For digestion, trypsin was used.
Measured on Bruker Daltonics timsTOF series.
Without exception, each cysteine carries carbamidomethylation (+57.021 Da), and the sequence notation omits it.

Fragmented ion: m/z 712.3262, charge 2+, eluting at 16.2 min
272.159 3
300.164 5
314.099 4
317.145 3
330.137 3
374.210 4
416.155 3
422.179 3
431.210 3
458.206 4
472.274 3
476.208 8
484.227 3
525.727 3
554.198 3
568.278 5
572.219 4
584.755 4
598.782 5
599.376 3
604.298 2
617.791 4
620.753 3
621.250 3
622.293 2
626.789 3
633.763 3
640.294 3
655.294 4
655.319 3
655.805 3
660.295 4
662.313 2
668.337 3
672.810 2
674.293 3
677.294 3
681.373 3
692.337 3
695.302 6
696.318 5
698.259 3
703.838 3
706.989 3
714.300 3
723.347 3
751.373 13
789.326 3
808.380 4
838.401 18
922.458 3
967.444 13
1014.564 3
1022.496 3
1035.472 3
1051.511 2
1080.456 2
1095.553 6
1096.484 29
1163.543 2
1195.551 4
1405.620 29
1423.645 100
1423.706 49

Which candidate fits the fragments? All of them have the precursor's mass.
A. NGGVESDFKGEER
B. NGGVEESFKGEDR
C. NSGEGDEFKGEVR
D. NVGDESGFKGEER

B

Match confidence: 99%
Interpreted peaks: prec at 1423.645, y9 at 1096.484, y7 at 838.401, y8 at 967.444, y6 at 751.373, y4 at 476.208, y11-18^2 at 617.791, y10 at 1195.551, y12^2 at 655.294, y11^2 at 626.789, y8^2 at 484.227, y5 at 604.298